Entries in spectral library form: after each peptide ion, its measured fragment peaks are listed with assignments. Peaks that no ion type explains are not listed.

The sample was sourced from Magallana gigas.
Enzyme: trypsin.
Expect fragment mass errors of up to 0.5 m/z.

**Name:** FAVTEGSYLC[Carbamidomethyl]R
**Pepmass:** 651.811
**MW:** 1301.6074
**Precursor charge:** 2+
# peak_mz,abundance,annotation
448.3,126,y3
533.9,103,y9-H2O(2+)
543.1,1000,y9(2+)
548.3,96,b5
611.4,170,y4
643.0,740,prec-H2O(2+)
755.4,551,y6
756.4,123,y6 13C
884.4,234,y7
985.4,363,y8
1084.5,128,y9
How sure: almost certain, 99%

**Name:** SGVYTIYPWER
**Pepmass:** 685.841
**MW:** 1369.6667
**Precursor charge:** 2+
# peak_mz,abundance,annotation
490.2,84,y3
564.4,145,y8(2+)
587.3,393,y4
603.3,403,b6-H2O
604.3,147,b6-H2O 13C
621.3,262,b6
676.7,476,prec-H2O(2+)
750.4,1000,y5
751.3,243,y5 13C
766.3,152,b7-H2O
784.5,223,b7
863.4,198,y6
964.5,309,y7
1127.5,99,y8
How sure: almost certain, 99%